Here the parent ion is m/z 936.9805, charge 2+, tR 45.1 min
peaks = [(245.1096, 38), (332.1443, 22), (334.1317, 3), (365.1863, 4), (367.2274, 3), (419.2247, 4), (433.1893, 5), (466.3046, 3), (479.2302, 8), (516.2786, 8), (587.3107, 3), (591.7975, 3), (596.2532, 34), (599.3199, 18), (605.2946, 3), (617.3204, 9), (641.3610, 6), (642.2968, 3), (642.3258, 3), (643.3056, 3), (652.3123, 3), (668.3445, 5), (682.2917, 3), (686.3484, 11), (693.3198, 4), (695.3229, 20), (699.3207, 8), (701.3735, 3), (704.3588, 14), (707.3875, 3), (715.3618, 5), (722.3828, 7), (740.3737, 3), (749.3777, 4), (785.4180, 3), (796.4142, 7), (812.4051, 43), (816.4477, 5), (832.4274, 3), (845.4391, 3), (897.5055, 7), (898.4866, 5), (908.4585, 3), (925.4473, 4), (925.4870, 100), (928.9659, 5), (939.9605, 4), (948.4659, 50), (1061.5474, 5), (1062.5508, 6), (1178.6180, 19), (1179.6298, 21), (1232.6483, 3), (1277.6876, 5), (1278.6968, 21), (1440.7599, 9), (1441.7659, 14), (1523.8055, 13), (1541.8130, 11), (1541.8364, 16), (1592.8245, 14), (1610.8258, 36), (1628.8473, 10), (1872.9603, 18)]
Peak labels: 245.1096 is y2+; 332.1443 is y3+; 365.1863 is b4+; 419.2247 is internal-GVVY; 433.1893 is y4+; 479.2302 is b5+; 516.2786 is internal-PGVVY; 596.2532 is y5+; 642.2968 is b6+; 682.2917 is b7-NH3+; 695.3229 is y6+; 699.3207 is b7+; 812.4051 is b8+; 908.4585 is b9-NH3+; 925.4870 is b9+; 948.4659 is y9+; 1061.5474 is y10+; 1062.5508 is b11-NH3+; 1178.6180 is b12+; 1179.6298 is b12+ isotope; 1277.6876 is b13+; 1440.7599 is b14+; 1441.7659 is b14+ isotope; 1523.8055 is b15-H2O+; 1541.8130 is b15+; 1610.8258 is b16-H2O+; 1628.8473 is b16+
Suggested sequence: AGHVNYGIIPGVVYTSPE [0.99]
Modifications: none | Cleavages seen: 11 of 17 | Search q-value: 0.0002 | Protein: Dihydrolipoyl dehydrogenase (CCNA_00346, A0A0H3C3C8) | Protein positions: 339-356 | Species: Caulobacter vibrioides | Observed mass: 1871.946 Da | Specificity: one end was not made by the enzyme | Order not shown by the fragments: A1-V4, P10-V12, P17-E18

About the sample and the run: Sample from Caulobacter vibrioides NA1000. Digest: trypsin. What were the spectra measured on? timsTOF Pro.